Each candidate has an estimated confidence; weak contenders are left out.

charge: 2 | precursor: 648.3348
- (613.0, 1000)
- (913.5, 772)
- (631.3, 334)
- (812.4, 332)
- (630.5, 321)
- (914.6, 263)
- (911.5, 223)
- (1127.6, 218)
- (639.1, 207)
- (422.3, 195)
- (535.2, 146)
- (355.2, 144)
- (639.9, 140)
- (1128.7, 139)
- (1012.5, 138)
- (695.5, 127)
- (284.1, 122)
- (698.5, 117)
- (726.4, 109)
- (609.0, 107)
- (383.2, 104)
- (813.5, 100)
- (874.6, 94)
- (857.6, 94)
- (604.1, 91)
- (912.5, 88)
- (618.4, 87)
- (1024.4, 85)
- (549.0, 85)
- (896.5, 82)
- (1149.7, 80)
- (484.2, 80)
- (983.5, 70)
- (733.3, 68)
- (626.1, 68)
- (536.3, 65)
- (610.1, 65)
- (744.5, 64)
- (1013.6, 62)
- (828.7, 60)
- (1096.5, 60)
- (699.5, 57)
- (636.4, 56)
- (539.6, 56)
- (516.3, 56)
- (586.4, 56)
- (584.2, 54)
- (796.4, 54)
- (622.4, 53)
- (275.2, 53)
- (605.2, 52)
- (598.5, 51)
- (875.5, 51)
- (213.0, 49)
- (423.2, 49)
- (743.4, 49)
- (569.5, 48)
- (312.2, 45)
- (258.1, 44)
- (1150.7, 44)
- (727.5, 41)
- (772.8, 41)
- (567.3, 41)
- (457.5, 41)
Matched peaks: y2 at 275.2, y3 at 422.3, y4 at 535.2, y5 at 698.5, y6 at 812.4, y7 at 913.5, y8 at 1012.5, y9 at 1127.6, y10(2+) at 613.0, b3 at 284.1, b4 at 383.2, b5 at 484.2, b8 at 874.6, b10 at 1149.7, y2-NH3 at 258.1, y7-NH3 at 896.5, b7-H2O at 743.4, b7-NH3 at 744.5, a4 at 355.2, prec-H2O(2+) at 639.1, y3 isotope at 423.2, y4 isotope at 536.3, y5 isotope at 699.5, y6 isotope at 813.5, b8 isotope at 875.5, y7 isotope at 914.6, y8 isotope at 1013.6, y9 isotope at 1128.7, b10 isotope at 1150.7
Plausible peptides:
  APDVTNYIFQK (99%)
Mods: none; Elemental formula: C60H90N14O18; Intensity explained: 61%; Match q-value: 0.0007; Precursor neutral mass: 1294.655 Da

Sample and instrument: Peptides were produced with trypsin as the protease. Spectra were acquired by CID fragmentation; the instrument was LTQ Orbitrap Velos. Fragment masses are of low resolution, good to about 0.5 m/z.